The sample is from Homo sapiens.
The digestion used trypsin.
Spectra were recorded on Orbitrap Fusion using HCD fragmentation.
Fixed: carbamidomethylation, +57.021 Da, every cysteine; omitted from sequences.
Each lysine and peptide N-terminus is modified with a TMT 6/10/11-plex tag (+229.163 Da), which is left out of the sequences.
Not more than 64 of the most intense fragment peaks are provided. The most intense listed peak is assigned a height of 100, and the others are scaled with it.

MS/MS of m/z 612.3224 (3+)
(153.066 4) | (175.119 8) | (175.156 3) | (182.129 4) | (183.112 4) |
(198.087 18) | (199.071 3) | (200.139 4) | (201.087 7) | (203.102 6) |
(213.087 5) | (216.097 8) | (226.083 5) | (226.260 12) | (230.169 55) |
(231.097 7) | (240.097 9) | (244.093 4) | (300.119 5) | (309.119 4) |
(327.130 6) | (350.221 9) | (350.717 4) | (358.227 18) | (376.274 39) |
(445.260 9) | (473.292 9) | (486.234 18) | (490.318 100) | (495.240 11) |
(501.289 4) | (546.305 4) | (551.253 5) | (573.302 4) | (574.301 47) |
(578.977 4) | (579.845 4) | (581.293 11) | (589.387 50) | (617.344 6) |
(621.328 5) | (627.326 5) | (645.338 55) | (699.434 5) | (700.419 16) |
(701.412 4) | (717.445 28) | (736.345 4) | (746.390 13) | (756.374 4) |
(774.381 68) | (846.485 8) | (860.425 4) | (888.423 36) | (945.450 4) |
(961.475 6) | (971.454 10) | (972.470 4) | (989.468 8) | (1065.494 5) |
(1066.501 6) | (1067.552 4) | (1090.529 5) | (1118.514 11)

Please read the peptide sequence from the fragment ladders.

Given a precursor m/z of 612.3224 and a charge of 3+, the neutral mass equals 1833.945 Da.

y ladder as read from the C-terminus, with water plus a proton (19.018) as the base:
y1 376.274: +357.256 = K(+229.16)
y2 490.318: +114.044 = N
y3 589.387: +99.069 = V
y4 717.445: +128.058 = Q
y5 846.485: +129.040 = E
Last y -> MH+ (whole peptide): 988.47 = unidentified residues

We read the b series from the N-terminus, starting from a proton (1.007):
b1 358.227: +357.220 = Q with the terminal +229.16
b2 445.260: +87.033 = S
b3 574.301: +129.041 = E
b4 645.338: +71.037 = A
b5 774.381: +129.043 = E
b6 888.423: +114.042 = N
b7 989.468: +101.045 = T
b8 1118.514: +129.046 = E

Matched to QSEAENTEQVNK, 1833.947 Da calc.

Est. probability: 99%
Identified fragments: 376.274 is y1 +K, 490.318 is y2 +N, 589.387 is y3 +V, 717.445 is y4 +Q, 846.485 is y5 +E, 358.227 is b1 +Q, 445.260 is b2 +S, 574.301 is b3 +E, 645.338 is b4 +A, 774.381 is b5 +E, 888.423 is b6 +N, 989.468 is b7 +T, 1118.514 is b8 +E, 473.292 is y2-NH3, 699.434 is y4-H2O, 700.419 is y4-NH3, 627.326 is b4-H2O, 756.374 is b5-H2O, 971.454 is b7-H2O, 546.305 is a3, 617.344 is a4, 746.390 is a5, 860.425 is a6, 961.475 is a7, 198.087 is internal-NT-H2O, 201.087 is internal-EA, 203.102 is internal-TE-CO, 213.087 is internal-TE-H2O, 216.097 is internal-NT, 226.083 is internal-EN-H2O, 231.097 is internal-TE, 244.093 is internal-EN, 230.169 is whole tag